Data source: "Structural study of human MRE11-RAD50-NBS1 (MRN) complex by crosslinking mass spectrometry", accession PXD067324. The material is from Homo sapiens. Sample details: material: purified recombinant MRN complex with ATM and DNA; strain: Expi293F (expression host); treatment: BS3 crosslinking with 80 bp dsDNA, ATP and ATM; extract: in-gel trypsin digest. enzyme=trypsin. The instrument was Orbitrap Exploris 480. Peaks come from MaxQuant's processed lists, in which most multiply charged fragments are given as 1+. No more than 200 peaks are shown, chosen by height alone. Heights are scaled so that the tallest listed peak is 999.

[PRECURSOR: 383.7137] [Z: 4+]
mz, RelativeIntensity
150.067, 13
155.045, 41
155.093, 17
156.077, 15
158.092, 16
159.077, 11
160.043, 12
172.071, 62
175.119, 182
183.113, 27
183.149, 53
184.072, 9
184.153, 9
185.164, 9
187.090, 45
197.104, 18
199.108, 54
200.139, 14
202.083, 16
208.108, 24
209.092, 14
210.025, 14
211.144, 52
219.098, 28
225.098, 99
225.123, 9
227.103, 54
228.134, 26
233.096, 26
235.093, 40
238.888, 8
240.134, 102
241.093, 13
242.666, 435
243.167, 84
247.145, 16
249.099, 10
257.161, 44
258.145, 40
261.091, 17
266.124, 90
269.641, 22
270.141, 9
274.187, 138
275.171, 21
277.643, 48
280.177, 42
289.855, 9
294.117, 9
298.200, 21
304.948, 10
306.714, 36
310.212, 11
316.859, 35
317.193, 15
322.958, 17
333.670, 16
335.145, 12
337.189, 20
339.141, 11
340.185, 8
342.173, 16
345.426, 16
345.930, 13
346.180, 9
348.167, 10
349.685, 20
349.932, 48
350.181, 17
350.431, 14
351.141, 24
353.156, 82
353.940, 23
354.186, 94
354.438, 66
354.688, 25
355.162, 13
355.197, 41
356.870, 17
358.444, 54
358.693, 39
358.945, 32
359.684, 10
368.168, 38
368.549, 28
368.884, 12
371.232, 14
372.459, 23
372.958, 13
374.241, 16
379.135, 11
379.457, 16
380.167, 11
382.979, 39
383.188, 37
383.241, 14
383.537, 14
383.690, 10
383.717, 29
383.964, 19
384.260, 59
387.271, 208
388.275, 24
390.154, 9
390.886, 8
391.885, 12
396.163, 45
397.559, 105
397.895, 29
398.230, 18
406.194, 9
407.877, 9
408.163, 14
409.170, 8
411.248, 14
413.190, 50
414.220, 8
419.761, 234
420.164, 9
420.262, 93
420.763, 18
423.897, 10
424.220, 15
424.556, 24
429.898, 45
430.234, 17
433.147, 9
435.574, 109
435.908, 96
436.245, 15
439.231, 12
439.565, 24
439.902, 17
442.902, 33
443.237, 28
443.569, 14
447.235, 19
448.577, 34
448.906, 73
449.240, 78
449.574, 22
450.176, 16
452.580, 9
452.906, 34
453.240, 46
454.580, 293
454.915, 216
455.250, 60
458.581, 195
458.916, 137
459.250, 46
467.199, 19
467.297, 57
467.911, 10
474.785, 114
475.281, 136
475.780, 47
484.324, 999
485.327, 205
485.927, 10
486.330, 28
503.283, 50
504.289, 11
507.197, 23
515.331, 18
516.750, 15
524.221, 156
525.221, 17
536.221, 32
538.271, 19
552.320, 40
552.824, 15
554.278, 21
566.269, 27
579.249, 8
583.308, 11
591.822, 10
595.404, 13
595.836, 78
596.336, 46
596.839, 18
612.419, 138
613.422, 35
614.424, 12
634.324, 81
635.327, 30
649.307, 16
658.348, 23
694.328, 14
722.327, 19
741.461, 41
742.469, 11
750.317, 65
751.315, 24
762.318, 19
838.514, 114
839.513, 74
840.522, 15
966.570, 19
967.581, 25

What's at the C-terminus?
R = arginine.

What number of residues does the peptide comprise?
13 residues long.

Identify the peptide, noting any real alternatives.
#1 (cam)-LGNSHQPEKPLVR - fairly confident, 85%

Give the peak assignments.
ion	m/z
y1-NH3	158.092
int GN	172.071
y1	175.119
int PL-CO	183.149
int NS-H2O	184.072
int PL-CO 13C	184.153
int SH-CO	197.104
int PE-CO	199.108
a2	200.139
int NS	202.083
int PE-H2O	209.092
int PL	211.144
int SH	225.098
int PE	227.103
b2	228.134
int EK-H2O	240.134
y4^2	242.666
y4^2 13C	243.167
y2-NH3	257.161
int EK	258.145
int HQ	266.124
y2	274.187
y7^3	280.177
y5-NH3^2	298.200
y5^2	306.714
int PLV	310.212
int SHQ-H2O	335.145
int PEK-H2O	337.189
int NSH	339.141
b9^3	350.181
int SHQ	353.156
int QPE	355.162
int PEK	355.197
y9^3	368.549
y9^3 13C	368.884
y6^2	371.232
p-NH3^4	379.457
p^4	383.717
p^4 13C	383.964
y3	387.271
y3 13C	388.275
int GNSH	396.163
y10^3	397.559
y10^3 13C	397.895
y10^3 13C2	398.230
y7-NH3^2	411.248
y7^2	419.761
y7^2 13C	420.262
y7^2 13C2	420.763
y11^3	435.574
y11^3 13C	435.908
y11^3 13C2	436.245
y12^3	454.580
y12^3 13C	454.915
y12^3 13C2	455.250
int NSHQ	467.199
y4-NH3	467.297
y8-H2O^2	474.785
y8-NH3^2	475.281
y8-NH3^2 13C	475.780
y4	484.324
y4 13C	485.327
y4 13C2	486.330
a5	538.271
y9^2	552.320
y9^2 13C	552.824
b5	566.269
y10^2	595.836
y10^2 13C	596.336
y10^2 13C2	596.839
y5	612.419
y5 13C	613.422
y5 13C2	614.424
b6	694.328
y6	741.461
y6 13C	742.469
y7	838.514
y7 13C	839.513
y7 13C2	840.522
y8	966.570

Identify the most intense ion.
m/z 484.324 is identified as y4, representing the last 4 residues (PLVR), charge 1+.

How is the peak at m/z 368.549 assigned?
The ion at m/z 368.549 is y9^3, corresponding to the last 9 residues (HQPEKPLVR), charge 3+.

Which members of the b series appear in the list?
b2, b5, b6 and b9.